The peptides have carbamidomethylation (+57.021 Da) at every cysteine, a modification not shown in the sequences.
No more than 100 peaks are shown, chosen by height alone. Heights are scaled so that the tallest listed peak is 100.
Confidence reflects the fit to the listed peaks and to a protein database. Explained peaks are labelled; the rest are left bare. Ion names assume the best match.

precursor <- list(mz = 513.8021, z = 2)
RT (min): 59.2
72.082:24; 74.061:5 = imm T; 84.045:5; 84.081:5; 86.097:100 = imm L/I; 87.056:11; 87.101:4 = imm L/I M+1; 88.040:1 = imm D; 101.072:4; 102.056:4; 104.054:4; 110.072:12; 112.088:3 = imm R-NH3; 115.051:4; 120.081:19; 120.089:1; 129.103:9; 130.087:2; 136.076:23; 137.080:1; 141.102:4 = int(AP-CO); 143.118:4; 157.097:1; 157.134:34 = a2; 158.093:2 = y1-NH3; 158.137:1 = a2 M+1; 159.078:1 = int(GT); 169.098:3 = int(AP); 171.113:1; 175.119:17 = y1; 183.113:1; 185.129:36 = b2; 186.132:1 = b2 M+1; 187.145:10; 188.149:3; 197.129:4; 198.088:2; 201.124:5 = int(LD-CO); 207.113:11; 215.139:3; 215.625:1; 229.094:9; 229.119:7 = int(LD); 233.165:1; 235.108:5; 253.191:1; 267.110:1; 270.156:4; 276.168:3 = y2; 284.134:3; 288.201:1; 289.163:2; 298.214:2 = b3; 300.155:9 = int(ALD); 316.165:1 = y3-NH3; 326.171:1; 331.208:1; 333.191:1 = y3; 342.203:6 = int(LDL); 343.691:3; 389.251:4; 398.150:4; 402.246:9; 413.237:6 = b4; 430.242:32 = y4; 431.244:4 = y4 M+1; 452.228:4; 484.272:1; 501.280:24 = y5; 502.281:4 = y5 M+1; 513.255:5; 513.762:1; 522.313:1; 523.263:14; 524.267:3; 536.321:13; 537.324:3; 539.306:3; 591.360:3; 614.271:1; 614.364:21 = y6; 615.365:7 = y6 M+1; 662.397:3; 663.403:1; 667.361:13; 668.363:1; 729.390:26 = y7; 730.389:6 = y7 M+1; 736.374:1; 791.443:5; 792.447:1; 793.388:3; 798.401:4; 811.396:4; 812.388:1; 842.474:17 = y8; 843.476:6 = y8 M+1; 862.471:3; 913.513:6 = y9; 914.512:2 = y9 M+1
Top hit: LALDLAPGTR (high)
Modifications: none
Bonds covered: 9 of 9
Species: Paracoccus denitrificans
Precursor neutral mass: 1025.590 Da
Order not shown by the fragments: none
Looks chimeric with: GGNMMFLTR/2 at m/z 513.75, with 115.051 b2 | 229.094 b3 | 389.251 y3 | 536.321 y4 | 667.361 y5 | 798.401 y6

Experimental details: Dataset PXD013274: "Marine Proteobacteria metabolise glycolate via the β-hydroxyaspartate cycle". Biological source: Paracoccus denitrificans PD1222. The sample: strain: PD1222; material: cells; time: mid-exponential phase; extract: SDS lysate, tryptic peptides (SP3). Peptides were generated by digestion with trypsin. Which instrument? Q Exactive.